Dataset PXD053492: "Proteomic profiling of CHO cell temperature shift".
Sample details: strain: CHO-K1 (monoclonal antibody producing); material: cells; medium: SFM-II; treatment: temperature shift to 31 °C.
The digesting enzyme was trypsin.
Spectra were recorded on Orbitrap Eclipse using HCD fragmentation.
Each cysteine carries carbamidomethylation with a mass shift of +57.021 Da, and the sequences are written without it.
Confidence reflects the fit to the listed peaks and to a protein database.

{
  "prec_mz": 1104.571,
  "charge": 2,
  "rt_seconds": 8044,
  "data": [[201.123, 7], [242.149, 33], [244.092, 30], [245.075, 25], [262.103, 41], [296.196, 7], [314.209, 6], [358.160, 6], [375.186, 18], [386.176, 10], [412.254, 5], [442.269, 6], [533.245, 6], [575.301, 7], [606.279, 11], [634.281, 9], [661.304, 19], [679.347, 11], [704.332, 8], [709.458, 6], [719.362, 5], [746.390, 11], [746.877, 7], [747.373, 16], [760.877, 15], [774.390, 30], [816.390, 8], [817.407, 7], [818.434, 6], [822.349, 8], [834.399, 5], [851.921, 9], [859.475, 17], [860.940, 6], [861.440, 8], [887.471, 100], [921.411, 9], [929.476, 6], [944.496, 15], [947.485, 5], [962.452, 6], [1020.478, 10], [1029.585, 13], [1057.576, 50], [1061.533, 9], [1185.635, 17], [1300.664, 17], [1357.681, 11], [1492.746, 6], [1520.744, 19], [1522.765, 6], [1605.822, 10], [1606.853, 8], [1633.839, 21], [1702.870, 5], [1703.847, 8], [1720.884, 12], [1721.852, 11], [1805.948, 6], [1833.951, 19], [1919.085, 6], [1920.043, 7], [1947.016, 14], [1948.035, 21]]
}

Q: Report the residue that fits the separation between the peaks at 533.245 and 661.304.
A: Peak-to-peak difference 128.059; matches glutamine (Q), residue mass 128.059.

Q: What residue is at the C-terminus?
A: D = aspartate.

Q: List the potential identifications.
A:
1) RNDFQLIGIQDGYLSLLQD (prob. 99%)

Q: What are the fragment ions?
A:
b_7	887.471
b_9	1057.576
y_2	262.103
internal QL	242.149
y_2-18	244.092
b_6	774.390
y_2-17	245.075
b_14	1633.839
b_17 M+1	1948.035
b_13	1520.744
b_16	1833.951
b_5	661.304
y_3	375.186
b_10	1185.635
b_11	1300.664
a_7	859.475
b_8	944.496
b_13^2+	760.877
b_17	1947.016
a_9	1029.585
b_15	1720.884
a_6	746.390
b_12	1357.681
b_12^2+	679.347
b_3	386.176
b_15-18^2+	851.921
b_15-17	1703.847
b_15^2+ M+1	861.440
internal LS	201.123
b_14^2+	817.407
internal LSL-18	296.196
y_5	575.301
b_15^2+	860.940
y_3-17	358.160
internal LSL	314.209
y_16-17	1805.948
b_4	533.245
a_13	1492.746
internal QLIG	412.254
b_15-18	1702.870